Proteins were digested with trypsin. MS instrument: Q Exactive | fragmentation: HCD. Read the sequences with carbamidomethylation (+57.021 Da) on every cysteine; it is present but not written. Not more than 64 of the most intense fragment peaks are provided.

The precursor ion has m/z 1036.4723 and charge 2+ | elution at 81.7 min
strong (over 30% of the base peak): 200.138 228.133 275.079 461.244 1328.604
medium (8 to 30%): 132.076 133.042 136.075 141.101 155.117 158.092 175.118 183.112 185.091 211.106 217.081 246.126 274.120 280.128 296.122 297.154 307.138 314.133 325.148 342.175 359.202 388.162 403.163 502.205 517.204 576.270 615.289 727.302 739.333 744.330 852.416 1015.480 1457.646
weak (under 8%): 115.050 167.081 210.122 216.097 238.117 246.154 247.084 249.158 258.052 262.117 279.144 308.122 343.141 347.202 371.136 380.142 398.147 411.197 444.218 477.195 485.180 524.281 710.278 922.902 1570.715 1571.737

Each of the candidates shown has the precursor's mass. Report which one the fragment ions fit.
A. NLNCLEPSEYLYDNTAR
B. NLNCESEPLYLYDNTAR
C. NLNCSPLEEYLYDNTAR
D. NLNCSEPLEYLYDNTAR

A
Counting the matched b and y ions gives 16 for A, 13 for B, 13 for C and 13 for D.

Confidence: secure, 99%
Matched peaks: y1 = 175.12, y2 = 246.15, y3 = 347.20, y4 = 461.24, y5 = 576.27, y6 = 739.33, y7 = 852.42, y8 = 1015.48, y11 = 1328.60, y12 = 1457.65, y15(2+) = 922.90, b2 = 228.13, b3 = 342.18, b4 = 502.21, b5 = 615.29, b6 = 744.33, y1-NH3 = 158.09, y4-NH3 = 444.22, b2-H2O = 210.12, b2-NH3 = 211.11, b3-NH3 = 325.15, b4-NH3 = 485.18, b6-NH3 = 727.30, a2 = 200.14, int. PS-H2O = 167.08, int. PS = 185.09, int. NT = 216.10, int. SE = 217.08, int. CL-CO = 246.13, int. NC-CO = 247.08, int. CL = 274.12, int. NC = 275.08, int. EPS-H2O = 296.12, int. EPS = 314.13, int. SEY = 380.14, int. LNC = 388.16, int. CLE = 403.16, int. PSEY = 477.20, int. NCLE = 517.20, imm. C(cam) = 133.04, imm. Y = 136.08